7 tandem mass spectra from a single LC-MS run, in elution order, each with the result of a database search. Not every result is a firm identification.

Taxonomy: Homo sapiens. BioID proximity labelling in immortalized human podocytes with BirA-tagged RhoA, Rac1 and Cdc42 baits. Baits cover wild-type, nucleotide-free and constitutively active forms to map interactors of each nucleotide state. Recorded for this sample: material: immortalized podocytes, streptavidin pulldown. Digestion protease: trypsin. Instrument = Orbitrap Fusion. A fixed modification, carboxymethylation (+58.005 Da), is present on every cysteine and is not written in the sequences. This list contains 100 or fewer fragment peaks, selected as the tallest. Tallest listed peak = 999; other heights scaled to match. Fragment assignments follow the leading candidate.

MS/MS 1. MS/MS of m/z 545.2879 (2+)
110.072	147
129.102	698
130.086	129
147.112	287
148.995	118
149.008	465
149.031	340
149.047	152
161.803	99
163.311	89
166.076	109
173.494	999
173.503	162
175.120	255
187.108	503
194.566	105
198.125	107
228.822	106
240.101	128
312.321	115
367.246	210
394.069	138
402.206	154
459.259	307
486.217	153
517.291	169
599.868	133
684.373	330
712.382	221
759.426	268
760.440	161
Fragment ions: no ion series assigned
Suggested sequence: unknown

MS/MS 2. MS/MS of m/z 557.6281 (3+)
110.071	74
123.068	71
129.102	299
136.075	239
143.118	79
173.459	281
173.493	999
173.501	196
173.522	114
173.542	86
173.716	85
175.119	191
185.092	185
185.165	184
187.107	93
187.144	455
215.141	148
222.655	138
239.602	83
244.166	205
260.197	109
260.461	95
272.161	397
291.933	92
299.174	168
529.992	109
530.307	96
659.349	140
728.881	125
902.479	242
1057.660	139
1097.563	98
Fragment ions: no ion series assigned
Suggested sequence: unknown

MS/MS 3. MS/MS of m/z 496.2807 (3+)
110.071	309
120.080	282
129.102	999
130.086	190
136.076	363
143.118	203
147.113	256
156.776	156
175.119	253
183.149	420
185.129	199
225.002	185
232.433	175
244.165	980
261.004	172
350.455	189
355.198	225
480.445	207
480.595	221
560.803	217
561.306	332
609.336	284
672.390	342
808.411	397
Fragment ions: no ion series assigned
Suggested sequence: unassigned

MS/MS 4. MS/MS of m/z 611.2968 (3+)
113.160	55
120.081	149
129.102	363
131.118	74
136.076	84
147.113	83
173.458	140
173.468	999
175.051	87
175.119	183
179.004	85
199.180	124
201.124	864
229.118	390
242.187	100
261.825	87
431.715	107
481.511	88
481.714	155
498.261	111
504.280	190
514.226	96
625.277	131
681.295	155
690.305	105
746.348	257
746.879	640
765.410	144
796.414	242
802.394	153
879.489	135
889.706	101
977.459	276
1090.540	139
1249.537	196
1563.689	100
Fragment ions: no ion series assigned
Suggested sequence: unknown

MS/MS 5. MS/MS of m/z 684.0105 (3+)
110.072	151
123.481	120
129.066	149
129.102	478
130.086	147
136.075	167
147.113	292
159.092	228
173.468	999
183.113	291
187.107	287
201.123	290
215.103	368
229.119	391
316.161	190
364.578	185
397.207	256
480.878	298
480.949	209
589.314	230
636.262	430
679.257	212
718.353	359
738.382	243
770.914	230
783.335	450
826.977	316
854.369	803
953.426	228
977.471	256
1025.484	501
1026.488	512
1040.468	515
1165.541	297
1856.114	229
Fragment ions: no ion series assigned
Suggested sequence: not identified

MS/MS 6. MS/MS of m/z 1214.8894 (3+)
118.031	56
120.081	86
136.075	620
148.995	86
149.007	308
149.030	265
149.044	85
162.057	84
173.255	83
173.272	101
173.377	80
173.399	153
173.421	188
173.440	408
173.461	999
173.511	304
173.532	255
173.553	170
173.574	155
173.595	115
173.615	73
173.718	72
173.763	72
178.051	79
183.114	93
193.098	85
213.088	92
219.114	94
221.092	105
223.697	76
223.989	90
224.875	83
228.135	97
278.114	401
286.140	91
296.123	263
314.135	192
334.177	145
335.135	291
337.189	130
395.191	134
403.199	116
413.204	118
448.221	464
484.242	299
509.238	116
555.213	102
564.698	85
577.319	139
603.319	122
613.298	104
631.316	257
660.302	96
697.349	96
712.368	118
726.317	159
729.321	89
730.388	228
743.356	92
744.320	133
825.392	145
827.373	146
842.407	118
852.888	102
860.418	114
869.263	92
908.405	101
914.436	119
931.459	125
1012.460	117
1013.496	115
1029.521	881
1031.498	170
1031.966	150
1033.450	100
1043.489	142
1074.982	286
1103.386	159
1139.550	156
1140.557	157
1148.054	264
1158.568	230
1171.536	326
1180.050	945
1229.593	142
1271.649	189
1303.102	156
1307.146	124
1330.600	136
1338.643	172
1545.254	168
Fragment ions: no ion series assigned
Suggested sequence: unidentified

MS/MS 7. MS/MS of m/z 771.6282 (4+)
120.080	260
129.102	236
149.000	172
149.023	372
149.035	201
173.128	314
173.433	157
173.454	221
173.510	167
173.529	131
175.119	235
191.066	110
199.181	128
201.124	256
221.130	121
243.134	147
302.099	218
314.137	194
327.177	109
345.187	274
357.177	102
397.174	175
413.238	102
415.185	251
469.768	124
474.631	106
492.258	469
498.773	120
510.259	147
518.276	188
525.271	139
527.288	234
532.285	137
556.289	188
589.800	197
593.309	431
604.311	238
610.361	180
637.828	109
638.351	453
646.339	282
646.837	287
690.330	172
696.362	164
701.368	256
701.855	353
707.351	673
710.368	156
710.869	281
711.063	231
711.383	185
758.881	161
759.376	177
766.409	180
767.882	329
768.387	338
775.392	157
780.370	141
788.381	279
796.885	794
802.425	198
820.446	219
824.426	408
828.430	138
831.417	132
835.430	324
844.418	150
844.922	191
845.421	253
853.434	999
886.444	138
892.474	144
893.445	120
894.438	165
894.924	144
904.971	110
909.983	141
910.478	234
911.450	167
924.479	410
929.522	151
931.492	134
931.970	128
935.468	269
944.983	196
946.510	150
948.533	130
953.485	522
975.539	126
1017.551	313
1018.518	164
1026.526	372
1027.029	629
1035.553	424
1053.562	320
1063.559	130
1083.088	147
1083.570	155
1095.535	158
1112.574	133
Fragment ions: no ion series assigned
Suggested sequence: none found